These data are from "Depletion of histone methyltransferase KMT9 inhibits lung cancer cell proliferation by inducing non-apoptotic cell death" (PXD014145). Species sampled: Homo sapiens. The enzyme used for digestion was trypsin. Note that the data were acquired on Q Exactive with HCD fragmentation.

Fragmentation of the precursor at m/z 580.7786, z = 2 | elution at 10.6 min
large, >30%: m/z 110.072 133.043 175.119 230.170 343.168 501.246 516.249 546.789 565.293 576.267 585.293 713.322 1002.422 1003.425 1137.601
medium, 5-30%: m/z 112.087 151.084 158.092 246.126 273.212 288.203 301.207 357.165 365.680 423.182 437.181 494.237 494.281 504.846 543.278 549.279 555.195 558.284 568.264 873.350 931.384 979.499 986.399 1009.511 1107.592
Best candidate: [TMT6plex]-AC[Carbamidomethyl]DHC[Carbamidomethyl]LR
ID confidence: very high
PTMs: a TMT 6/10/11-plex tag on the N-terminus, carbamidomethylation on C2 and carbamidomethylation on C5; Calculated mass: 1159.5429 Da; Intensity explained: 47%; Bond coverage: 5 of 6; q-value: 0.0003; Protein match: Protein-lysine N-trimethyltransferase SMYD5 (SMYD5, Q6GMV2); Organism: Homo sapiens
Assignments:
- H immonium, 110.07
- R-NH3 immonium, 112.09
- C(cam) immonium, 133.04
- y1-NH3, 158.09
- y1, 175.12
- cleaved tag, 230.17
- a1, 273.21
- y2, 288.20
- b1, 301.21
- b4++, 357.17
- b5++, 437.18
- y4-NH3, 568.26
- b3, 576.27
- y4, 585.29
- b4, 713.32
- b5, 873.35